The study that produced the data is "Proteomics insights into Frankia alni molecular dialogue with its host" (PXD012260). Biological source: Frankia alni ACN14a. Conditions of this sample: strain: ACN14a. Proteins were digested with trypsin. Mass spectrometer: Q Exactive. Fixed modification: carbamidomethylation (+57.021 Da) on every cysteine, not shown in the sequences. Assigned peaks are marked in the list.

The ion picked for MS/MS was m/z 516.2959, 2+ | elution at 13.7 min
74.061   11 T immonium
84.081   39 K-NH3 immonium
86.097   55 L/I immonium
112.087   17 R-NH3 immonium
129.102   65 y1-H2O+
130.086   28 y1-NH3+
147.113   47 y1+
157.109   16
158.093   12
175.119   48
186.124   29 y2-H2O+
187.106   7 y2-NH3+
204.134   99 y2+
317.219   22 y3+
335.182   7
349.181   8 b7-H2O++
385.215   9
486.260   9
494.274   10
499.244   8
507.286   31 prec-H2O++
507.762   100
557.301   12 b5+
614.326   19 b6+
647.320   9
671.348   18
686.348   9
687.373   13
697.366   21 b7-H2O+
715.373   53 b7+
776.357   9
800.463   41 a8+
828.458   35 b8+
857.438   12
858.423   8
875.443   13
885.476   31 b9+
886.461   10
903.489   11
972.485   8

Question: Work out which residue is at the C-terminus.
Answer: Lysine, i.e. K.

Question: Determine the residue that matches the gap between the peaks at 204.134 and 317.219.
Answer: With a residue mass of 113.084, leucine or isoleucine (L/I) matches the gap of 113.085.

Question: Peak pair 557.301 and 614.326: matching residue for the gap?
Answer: Gap 57.025: glycine (G), residue mass 57.021.

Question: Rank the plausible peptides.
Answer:
1. RTEVAGTLGK: secure

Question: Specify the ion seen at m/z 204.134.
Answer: Peak at m/z 204.134, assigned y2+: the last 2 residues (GK), charge 1+.

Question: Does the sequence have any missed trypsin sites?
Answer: It contains 1, located after R1.

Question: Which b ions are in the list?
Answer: b5, b6, b7, b8 and b9.